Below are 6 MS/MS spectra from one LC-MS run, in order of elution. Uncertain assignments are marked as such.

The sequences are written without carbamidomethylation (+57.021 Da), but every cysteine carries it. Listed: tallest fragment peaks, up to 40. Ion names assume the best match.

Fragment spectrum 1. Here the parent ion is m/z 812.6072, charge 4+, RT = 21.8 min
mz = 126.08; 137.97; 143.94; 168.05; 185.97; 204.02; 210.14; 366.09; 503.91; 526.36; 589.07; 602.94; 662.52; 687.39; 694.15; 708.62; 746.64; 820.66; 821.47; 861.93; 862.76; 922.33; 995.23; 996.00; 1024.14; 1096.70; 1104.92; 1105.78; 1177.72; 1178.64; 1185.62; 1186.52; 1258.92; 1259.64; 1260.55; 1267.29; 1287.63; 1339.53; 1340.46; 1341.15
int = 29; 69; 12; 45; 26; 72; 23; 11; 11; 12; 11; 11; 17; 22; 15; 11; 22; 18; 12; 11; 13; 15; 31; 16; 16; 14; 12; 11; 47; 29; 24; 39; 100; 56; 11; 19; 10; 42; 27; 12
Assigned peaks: none made
Possible identities: unassigned

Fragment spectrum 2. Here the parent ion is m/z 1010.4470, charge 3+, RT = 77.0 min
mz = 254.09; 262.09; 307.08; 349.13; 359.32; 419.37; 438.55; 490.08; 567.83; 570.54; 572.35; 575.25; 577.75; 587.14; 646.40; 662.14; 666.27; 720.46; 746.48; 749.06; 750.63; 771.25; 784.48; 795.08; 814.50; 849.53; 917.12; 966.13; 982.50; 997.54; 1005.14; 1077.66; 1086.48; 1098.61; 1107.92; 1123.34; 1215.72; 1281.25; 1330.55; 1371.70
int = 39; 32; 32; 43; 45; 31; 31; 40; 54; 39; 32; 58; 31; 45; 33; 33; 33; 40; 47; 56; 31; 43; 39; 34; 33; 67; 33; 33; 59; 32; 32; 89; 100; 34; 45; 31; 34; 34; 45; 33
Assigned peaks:
mz,ion
254.09,y2-H2O
262.09,b3
570.54,y5
814.50,y7
1107.92,b20++
Possible identities:
1. SSSGNENDEEYDRTDGFSHSPFGLKPR as its M+1 isotope	30%
2. another sequence or form	70%

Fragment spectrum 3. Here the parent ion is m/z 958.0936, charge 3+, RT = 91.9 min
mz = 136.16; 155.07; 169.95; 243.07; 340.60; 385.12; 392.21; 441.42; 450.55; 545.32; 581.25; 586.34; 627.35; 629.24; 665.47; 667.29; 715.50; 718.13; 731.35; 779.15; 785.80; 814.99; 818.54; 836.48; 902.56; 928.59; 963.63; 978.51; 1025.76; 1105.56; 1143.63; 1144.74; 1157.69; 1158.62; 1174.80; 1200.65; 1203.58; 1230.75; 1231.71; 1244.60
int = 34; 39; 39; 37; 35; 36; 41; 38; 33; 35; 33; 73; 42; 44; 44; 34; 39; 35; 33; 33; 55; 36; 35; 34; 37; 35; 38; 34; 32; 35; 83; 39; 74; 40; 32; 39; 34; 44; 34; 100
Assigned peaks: none made
Possible identities: not identified

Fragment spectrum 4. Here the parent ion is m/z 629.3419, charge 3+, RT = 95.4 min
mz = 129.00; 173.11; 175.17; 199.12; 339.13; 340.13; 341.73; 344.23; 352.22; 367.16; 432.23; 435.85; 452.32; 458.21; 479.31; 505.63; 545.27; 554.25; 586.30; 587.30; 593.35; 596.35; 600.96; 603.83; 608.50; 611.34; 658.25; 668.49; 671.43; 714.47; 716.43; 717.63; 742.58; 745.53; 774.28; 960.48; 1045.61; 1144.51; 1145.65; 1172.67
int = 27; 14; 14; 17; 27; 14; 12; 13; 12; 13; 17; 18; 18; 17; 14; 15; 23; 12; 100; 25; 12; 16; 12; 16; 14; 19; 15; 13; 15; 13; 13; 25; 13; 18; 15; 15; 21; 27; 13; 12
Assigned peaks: none made
Possible identities: unidentified

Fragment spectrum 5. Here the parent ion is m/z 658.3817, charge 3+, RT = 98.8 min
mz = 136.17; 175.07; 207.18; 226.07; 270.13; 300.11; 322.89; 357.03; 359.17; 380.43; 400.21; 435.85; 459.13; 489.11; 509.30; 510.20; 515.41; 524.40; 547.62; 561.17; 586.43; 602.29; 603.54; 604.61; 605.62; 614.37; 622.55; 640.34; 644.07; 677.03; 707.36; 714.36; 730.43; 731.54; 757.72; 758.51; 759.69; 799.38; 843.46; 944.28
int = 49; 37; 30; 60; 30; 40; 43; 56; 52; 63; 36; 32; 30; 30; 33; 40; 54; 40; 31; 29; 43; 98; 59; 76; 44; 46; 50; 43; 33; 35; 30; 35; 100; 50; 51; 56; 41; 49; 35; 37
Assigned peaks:
mz,ion
136.17,imm(Y)
175.07,y1
359.17,y3
400.21,b7++
435.85,b8++
602.29,y6
730.43,y7
731.54,y7 iso1
843.46,y8
Possible identities:
1. APKLLIYAASTLQSGVPSR as its M+1 isotope	99%

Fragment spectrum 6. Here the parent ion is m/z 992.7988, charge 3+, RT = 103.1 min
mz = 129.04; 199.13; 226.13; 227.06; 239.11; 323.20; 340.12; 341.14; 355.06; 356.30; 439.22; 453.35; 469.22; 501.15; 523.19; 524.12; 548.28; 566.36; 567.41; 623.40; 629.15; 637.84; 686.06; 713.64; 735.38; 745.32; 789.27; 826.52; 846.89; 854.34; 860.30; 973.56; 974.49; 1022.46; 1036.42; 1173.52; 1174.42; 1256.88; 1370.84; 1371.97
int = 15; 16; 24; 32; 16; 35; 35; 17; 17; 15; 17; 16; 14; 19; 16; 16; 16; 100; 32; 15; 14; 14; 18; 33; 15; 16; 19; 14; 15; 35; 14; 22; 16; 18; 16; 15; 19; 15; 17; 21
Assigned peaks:
mz,ion
523.19,b4-H2O
860.30,b17++
1036.42,b21-H2O++
Possible identities:
1. Q(deam)FTYKSGAAAKGGFSGCSAVLSGGSSSSYR	20%
2. QFTYKSGAAAKGGFSGCSAVLSGGSSSSYR as its M+1 isotope	5%
3. another sequence or form	75%
Either deamidation, or the instrument picked a heavier isotope.

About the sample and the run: Organism: Homo sapiens. Sample details: material: red blood cells; treatment: immunoprecipitation with anti-Era plasma. Enzymatic digestion was performed using trypsin. The spectra come from Orbitrap Fusion, and fragmentation was by HCD. Fragments were measured at unit resolution, so match them within 0.5 m/z.